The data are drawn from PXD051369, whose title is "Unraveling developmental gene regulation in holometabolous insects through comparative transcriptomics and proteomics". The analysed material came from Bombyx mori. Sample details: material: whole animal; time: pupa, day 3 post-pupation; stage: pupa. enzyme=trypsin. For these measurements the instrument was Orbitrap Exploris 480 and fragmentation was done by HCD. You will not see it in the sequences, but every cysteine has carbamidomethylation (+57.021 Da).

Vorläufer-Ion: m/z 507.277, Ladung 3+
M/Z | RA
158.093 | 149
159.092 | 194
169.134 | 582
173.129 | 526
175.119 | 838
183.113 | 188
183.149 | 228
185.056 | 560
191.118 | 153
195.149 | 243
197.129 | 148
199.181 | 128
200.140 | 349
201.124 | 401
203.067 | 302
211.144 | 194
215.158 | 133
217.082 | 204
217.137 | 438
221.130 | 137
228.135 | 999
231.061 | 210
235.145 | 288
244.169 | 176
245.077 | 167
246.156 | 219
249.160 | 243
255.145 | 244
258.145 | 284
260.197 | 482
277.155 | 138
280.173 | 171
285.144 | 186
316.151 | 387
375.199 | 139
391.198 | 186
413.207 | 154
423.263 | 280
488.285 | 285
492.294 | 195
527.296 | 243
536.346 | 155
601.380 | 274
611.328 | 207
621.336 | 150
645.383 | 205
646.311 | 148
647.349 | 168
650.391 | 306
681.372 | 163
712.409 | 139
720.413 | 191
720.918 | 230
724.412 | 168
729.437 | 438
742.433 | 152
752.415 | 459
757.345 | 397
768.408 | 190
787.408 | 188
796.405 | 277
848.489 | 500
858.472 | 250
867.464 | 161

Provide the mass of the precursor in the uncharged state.
Neutral mass: 1518.809 Da; formula: (m/z − 1.00728) × 3.

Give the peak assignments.
260.197 y2 +LK, 423.263 y3 +Y, 536.346 y4 +L, 650.391 y5 +N, 645.383 y10^2, 231.061 b2 +DD, 757.345 b6, 203.067 a2, 316.151 a3

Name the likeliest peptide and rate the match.
DDLREQLNLYLK
Conf.: confident

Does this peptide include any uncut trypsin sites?
Missed after R4; count 1.

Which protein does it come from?
Serpin domain-containing protein (693100, A0A8R2QXL9), residues 546 to 557 (shared; other genes: 1).

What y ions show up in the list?
y2, y3, y4, y5 and y10.